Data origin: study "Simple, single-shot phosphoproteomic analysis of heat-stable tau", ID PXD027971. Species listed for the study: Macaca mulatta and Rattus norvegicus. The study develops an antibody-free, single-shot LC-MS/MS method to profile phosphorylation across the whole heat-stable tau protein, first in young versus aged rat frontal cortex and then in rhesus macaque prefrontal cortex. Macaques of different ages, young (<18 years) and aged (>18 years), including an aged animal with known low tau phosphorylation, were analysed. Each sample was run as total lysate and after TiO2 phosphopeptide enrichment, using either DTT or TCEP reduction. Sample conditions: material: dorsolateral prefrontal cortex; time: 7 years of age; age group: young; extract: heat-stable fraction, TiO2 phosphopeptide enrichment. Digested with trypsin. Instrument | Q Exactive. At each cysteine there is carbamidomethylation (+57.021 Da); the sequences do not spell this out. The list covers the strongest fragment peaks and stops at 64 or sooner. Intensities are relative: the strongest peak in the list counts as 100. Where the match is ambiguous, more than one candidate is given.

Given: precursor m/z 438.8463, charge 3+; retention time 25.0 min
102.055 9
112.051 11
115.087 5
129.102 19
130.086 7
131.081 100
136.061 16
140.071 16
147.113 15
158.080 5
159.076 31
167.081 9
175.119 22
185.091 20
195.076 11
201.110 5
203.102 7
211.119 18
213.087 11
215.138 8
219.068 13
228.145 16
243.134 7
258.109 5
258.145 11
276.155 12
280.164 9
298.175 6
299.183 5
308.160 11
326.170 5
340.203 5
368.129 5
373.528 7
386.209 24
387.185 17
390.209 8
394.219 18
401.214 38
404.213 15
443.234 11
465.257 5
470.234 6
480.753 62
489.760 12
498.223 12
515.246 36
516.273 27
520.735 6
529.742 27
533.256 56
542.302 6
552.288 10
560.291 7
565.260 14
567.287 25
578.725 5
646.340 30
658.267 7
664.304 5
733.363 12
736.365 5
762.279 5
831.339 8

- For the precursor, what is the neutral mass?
  That works out to 1313.517 Da: (m/z − 1.00728) × 3.

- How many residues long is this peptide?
  It has 11 residues.

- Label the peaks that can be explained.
  102.055 Imm-E, 131.081 a2+, 159.076 b2+, 175.119 y1+, 201.110 y3++, 299.183 internal AAR, 401.214 y3+, 465.257 b5-H2O+, 470.234 y4-H3PO4+, 529.742 y9-H3PO4++, 552.288 b6-H3PO4+, 565.260 y10-H3PO4++, 567.287 y5-H3PO4+, 578.725 y9++, 831.339 y7-H3PO4+

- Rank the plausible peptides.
  SAARPS(+79.97)PS(+79.97)PER, confident, 99%

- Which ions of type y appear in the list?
  y1, y3 and y9.